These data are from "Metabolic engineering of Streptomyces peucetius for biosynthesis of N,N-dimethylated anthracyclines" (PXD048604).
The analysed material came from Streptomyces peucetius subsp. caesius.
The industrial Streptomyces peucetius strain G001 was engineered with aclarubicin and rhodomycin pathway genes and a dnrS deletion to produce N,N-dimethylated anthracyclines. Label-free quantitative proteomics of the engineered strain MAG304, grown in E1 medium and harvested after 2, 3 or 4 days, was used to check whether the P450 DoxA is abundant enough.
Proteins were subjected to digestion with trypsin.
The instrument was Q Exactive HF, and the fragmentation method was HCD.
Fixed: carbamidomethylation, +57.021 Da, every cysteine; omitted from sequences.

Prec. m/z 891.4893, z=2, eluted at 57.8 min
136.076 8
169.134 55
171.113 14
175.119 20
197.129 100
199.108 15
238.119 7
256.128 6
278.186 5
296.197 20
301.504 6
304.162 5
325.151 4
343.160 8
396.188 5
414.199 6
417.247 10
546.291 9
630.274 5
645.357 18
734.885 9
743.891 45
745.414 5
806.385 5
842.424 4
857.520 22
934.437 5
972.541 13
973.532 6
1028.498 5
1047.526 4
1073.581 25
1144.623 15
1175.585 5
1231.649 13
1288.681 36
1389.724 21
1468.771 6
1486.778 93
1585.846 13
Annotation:
175.119: y1 +R
304.162: y2 +E
417.247: y3 +L
546.291: y4 +E
645.357: y5 +V
972.541: y8 +DLV
1073.581: y9 +T
1144.623: y10 +A
1231.649: y11 +S
1288.681: y12 +G
1389.724: y13 +T
1486.778: y14 +P
743.891: y14++
1585.846: y15 +V
197.129: b2 +VP
296.197: b3 +V
1468.771: y14-H2O
734.885: y14-H2O++
278.186: b3-H2O
169.134: a2
171.113: internal-PT-CO
199.108: internal-PT
238.119: internal-PTG-H2O
256.128: internal-PTG
343.160: internal-PTGS
414.199: internal-PTGSA
Top hit: VPVPTGSATDLVVELER, 0.99
PTMs: none
Precursor mass error: +3.9 ppm
Intensity explained: 87%
Bond coverage: 13 of 16
Neutral mass: 1780.964 Da